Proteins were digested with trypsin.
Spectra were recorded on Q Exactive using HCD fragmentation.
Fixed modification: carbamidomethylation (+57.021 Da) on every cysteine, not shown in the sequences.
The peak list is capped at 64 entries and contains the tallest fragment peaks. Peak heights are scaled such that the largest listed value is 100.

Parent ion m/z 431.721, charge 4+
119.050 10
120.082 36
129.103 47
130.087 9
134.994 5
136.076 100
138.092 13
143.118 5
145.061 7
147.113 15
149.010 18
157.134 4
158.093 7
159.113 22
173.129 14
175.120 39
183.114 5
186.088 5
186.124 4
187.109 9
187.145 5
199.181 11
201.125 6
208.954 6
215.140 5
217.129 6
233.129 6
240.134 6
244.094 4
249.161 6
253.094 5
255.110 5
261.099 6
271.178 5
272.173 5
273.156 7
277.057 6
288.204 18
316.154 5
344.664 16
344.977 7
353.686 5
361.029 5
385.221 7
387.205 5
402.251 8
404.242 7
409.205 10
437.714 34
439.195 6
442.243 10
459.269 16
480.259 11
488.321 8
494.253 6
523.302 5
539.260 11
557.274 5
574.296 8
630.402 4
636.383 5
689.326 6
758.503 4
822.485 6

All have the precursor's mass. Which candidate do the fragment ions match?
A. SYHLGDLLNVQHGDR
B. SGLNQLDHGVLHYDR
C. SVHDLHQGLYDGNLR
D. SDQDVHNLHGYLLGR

SVHDLHQGLYDGNLR, listed as C. Matched b and y ions stand at 1 for A, 2 for B, 10 for C and 1 for D.

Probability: 99%
Fragment ions:
imm(Y) 136.076
y1-NH3 158.093
a2 159.113
y1 175.120
internal-QG 186.088
b2 187.109
internal-HD 253.094
y2-NH3 271.178
y2 288.204
y3-NH3 385.221
y3 402.251
b7²⁺ 409.205
b8²⁺ 437.714
b4 439.195
y4-NH3 442.243
y4 459.269
b9²⁺ 494.253
y5-NH3 557.274
y5 574.296